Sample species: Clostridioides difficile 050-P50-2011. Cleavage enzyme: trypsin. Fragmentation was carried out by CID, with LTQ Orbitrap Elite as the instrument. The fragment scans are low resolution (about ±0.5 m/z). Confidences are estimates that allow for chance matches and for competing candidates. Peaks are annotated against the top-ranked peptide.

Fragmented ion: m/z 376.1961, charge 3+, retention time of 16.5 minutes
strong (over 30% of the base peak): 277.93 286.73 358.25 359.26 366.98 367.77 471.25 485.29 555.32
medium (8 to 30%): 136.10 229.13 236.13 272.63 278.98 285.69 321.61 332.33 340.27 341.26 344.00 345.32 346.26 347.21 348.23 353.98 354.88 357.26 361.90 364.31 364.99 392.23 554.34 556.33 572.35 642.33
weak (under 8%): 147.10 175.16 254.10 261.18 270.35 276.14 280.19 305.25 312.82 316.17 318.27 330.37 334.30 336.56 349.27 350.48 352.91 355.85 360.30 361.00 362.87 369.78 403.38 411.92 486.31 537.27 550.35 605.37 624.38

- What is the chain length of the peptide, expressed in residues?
  The peptide is 10 residues long.

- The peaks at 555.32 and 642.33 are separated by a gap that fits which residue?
  Measured gap 87.01 versus residue mass 87.03: a match to serine (S).

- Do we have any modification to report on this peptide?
  No, there is none to report.

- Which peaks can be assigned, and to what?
  147.10	y1 +K
305.25	y3 +SA
392.23	y4 +S
555.32	y5 +Y
642.33	y6 +S
321.61	y6(2+)
485.29	b4
572.35	b5 +S
286.73	b5(2+)
411.92	b7(2+) +YS
554.34	b5-H2O
359.26	b6-H2O(2+)
277.93	y5(2+) or b5-H2O(2+)
136.10	Y immonium
486.31	b4+i
556.33	y5+i

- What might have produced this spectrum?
  - KENISYSSAK (confident)

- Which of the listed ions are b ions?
  b4, b5 and b7.